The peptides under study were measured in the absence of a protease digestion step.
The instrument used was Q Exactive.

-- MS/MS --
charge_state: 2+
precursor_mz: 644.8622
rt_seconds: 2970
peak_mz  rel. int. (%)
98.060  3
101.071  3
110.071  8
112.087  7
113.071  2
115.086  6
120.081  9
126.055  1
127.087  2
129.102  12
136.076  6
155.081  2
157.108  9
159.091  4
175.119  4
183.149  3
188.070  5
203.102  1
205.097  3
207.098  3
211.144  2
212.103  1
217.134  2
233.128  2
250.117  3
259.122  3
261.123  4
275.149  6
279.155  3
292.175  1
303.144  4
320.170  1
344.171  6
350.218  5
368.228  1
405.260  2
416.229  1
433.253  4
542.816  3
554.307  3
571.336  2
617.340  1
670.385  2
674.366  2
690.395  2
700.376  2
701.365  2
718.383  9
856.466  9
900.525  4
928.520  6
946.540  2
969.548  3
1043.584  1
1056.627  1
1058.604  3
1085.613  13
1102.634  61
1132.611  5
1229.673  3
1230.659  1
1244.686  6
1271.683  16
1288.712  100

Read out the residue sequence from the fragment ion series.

With a charge of 2+, the precursor at m/z 644.8622 amounts to 1287.710 Da as a neutral molecule.

y series from the C-terminal end, starting value H2O + H+ (19.018):
y1 205.097: +186.079 = W
y ion 571.336: +366.239 = an unresolved gap
y ion 856.466: +285.130 = perhaps E + R, or V + W (order unknown)
y ion 969.548: +113.082 = L/I
y ion 1132.611: +163.063 = Y
Delta (MH+ - last y): 156.11 = R

b series, read from the N-terminus, starting from a proton (1.007):
b2 320.170: +319.163 = perhaps R + Y (order unknown)
b3 433.253: +113.083 = L/I
b5 617.340: +184.087 = perhaps P + S (order unknown)
b6 718.383: +101.043 = T
b8 928.520: +210.137 = perhaps L/I + P (order unknown)
Gap from the last b ion to MH+ - H2O: 342.19 = perhaps R + W (order unknown)

From b 928.520, y 205.097 and the neutral mass: 156.11 = R

Combined: RYL[184.087]T[210.137]RW. These steps give only the mass of each gap. Mass does not tell L from I, so L stands for either.

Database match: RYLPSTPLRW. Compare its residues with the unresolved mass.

184.087 Da is PS, whose residues add up to 184.085.
210.137 Da is PL, whose residues add up to 210.137.
Total: 1287.709 Da calculated, 1287.710 Da from the precursor.

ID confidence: near certain, 99%
Assignments: {"imm R-NH3": 112.087, "imm Y": 136.076, "imm W": 159.091, "y1": 205.097, "a2": 292.175, "b2-NH3": 303.144, "b2": 320.170, "y2-NH3": 344.171, "a3": 405.260, "b3-NH3": 416.229, "b3": 433.253, "b9^2+": 542.816, "y4-NH3": 554.307, "y4": 571.336, "b5": 617.340, "a6": 690.395, "b6-H2O": 700.376, "b6-NH3": 701.365, "b6": 718.383, "y7": 856.466, "a8": 900.525, "b8": 928.520, "y8": 969.548, "y9": 1132.611, "parent": 1288.712}